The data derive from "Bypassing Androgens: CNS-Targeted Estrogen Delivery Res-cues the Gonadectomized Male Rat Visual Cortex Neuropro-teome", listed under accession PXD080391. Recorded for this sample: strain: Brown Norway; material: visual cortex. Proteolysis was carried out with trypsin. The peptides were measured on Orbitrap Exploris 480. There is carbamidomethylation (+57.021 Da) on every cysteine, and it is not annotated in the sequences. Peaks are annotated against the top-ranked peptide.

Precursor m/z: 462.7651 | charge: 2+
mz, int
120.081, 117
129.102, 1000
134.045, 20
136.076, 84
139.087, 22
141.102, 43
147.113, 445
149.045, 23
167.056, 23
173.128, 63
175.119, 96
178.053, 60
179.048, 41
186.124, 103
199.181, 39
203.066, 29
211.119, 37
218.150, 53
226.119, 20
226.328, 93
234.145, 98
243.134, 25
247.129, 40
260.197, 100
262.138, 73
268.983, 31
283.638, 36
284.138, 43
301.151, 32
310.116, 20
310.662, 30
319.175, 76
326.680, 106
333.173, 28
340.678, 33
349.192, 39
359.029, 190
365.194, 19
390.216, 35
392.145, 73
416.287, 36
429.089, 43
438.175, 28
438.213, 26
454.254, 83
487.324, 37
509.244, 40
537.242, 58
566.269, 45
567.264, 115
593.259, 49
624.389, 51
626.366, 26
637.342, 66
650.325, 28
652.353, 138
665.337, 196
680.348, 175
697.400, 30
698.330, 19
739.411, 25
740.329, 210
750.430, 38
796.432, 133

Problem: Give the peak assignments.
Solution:
mz,ion
129.10,y1-H2O
147.11,y1
665.34,b7
796.43,y8
186.12,b2
260.20,y2
454.25,precursor-NH3(2+)
637.34,a7
624.39,y6
566.27,b6
509.24,b5
487.32,y5
416.29,y4
283.64,b6(2+)
301.15,b3
333.17,b7(2+)
438.21,b4
739.41,y7
310.12,GDH internal
365.19,HAGV internal

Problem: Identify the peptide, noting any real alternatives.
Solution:
- KGDHAGVLK (0.99)

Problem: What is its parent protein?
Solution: Fascin (Fscn1, P85845), residues 471 to 479; number of other genes with the same peptide: 1.

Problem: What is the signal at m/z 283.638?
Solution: That's b6(2+) at m/z 283.638, in other words the first 6 residues (KGDHAG), charge 2+.